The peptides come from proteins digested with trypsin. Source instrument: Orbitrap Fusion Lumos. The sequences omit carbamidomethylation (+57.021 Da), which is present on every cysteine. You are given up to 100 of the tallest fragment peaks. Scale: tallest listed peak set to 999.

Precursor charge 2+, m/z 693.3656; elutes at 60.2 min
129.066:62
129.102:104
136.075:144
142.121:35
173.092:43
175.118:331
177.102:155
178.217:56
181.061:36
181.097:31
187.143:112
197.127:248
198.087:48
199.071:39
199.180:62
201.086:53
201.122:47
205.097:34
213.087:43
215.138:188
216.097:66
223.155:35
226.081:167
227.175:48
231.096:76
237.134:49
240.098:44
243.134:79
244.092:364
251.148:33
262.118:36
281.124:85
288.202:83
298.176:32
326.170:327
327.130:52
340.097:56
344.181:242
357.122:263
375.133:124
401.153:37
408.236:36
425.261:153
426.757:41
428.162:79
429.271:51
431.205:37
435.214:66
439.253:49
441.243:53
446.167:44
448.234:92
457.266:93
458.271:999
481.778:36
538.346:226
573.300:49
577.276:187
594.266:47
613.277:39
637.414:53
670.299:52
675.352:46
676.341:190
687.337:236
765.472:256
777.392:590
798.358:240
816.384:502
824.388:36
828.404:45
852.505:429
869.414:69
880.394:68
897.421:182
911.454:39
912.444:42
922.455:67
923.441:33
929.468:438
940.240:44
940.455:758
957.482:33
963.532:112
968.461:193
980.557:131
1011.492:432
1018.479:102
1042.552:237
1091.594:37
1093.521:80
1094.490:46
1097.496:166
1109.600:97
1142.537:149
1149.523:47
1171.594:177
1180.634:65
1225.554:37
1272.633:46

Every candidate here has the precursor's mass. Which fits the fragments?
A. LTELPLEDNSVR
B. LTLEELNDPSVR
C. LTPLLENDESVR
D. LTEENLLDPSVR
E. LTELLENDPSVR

The answer is E, LTELLENDPSVR. Tally of matched b and y ions: 8 for A, 10 for B, 4 for C, 9 for D and 12 for E.

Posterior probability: 99%
Peak assignments:
175.12 y1
187.14 a2
197.13 b2-H2O
215.14 b2
326.17 b3-H2O
327.13 internal-NDP
344.18 b3
429.27 a4
439.25 b4-H2O
441.24 y4-NH3
457.27 b4
458.27 y4
573.30 y5
687.34 y6
816.38 y7
912.44 y8-NH3
929.47 y8
1042.55 y9
1171.59 y10
1272.63 y11
Probably mixed in: GFGVDHGQVAEQSAGVLHLR [z=3] - b2 205.10, b3 262.12, y2 288.20, y3 425.26, y4 538.35, y5 637.41, y7 765.47, y8 852.51, b9 897.42, b10 968.46, y9 980.56, b11 1097.50, y10 1109.60, y11 1180.63, b12 1225.55